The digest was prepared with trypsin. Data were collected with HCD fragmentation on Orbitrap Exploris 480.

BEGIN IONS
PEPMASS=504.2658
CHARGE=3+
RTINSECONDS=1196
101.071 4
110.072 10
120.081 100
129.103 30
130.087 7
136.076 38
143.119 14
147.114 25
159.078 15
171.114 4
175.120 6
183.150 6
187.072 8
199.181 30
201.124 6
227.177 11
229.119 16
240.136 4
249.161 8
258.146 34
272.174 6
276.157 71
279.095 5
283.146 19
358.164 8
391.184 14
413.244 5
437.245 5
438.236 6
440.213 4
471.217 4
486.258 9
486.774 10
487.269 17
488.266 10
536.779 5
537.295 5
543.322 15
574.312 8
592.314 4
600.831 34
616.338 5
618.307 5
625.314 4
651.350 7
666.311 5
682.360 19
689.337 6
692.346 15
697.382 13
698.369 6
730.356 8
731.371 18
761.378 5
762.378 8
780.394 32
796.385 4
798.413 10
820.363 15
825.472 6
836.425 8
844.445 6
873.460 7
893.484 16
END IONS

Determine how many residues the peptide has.
The peptide is 11 residues long.

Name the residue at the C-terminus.
Lysine [K].

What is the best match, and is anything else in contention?
1. FYDLFKEQHRK (firm)

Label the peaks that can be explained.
{"147.114": "y1+", "697.382": "y5+", "825.472": "y6+", "413.244": "y6++", "486.774": "y7++", "543.322": "y8++", "600.831": "y9++", "682.360": "y10++", "129.103": "y1-H2O+", "130.087": "y1-NH3+", "276.157": "y4-NH3++", "592.314": "y9-NH3++", "283.146": "a2+", "201.124": "int(DL-CO)", "229.119": "int(DL)", "240.136": "int(KE-H2O)", "258.146": "int(KE)", "101.071": "Imm-Q", "110.072": "Imm-H", "120.081": "Imm-F", "136.076": "Imm-Y"}